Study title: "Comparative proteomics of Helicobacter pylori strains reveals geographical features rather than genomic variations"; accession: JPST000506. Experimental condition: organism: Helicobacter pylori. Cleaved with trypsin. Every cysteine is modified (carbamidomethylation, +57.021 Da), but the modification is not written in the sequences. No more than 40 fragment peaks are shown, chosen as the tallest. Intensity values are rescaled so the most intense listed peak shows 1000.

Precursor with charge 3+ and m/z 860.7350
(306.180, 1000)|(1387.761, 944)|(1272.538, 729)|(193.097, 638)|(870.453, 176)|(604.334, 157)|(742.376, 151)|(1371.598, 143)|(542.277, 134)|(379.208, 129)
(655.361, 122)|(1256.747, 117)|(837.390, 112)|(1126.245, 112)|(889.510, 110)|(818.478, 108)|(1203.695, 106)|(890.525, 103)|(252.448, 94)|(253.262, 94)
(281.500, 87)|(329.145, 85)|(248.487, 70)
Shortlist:
#1 LSFTHHNLCVVGDDDQSIYGFR - high, 90%
Molecular formula: C113H166N32O36S; Error: -1.2 ppm; Bonds covered: 8 of 21; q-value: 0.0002; Measured neutral mass: 2579.183 Da; Order not fixed by the main ion series: L1-N7, L8-V10, G12-D15, G20-R22
Ions assigned: y(11) (1272.538) | y(7) (870.453) | y(6) (742.376) | y(12) (1371.598) | y(4) (542.277) | y(3) (379.208) | y(5) (655.361) | b(7) (837.390)